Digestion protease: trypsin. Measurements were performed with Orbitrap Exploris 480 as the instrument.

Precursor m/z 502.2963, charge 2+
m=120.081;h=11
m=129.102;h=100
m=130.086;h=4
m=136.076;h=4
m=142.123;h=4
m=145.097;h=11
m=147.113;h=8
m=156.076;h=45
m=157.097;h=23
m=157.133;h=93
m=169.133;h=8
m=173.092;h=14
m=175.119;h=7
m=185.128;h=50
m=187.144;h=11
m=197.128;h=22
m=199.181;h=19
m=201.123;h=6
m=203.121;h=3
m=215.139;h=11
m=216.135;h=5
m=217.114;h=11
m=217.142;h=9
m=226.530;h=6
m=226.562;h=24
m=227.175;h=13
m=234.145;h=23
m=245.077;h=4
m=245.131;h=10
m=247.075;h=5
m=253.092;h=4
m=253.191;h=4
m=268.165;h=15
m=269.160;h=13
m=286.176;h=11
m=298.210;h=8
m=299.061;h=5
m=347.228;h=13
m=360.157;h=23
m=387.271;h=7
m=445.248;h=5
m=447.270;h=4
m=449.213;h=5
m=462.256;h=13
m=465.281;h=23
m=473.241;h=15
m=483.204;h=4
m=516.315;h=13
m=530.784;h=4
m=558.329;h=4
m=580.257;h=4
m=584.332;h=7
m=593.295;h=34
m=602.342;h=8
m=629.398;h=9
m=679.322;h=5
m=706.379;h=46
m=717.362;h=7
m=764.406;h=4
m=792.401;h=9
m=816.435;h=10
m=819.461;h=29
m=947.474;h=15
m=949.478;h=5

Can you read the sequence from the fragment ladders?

The uncharged mass of the precursor at m/z 502.2963 (2+) is 1002.578 Da.

For the y series, read from the C-terminus and start from water plus a proton (19.018):
y1 147.113: +128.095 = K
y2 234.145: +87.032 = S
y3 347.228: +113.083 = L/I
y4 462.256: +115.028 = D
y5 593.295: +131.039 = M
y6 706.379: +113.084 = L/I
y7 819.461: +113.082 = L/I
Delta mass, final y ion to intact peptide (MH+): 184.12 = maybe A + L/I; order not shown

b ladder, read from the N-terminal end, beginning with a proton (1.007):
b2 185.128: +184.121 = maybe A + L/I; order not shown
b3 298.210: +113.082 = L/I

Result: <184.121>LLMDLSK, incomplete where a mass is shown. Mass does not tell L from I, so L stands for either.

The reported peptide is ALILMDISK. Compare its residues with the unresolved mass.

Gap 184.121 -> AL (184.121)
Total: 1002.578 Da calculated, 1002.578 Da from the precursor.

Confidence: near certain
Labelled peaks: 129.102 -> y1-H2O | 130.086 -> y1-NH3 | 147.113 -> y1 | 157.133 -> a2 | 185.128 -> b2 | 216.135 -> y2-H2O | 234.145 -> y2 | 298.210 -> b3 | 347.228 -> y3 | 360.157 -> int(LMD) | 462.256 -> y4 | 473.241 -> int(ILMD) | 593.295 -> y5 | 706.379 -> y6 | 819.461 -> y7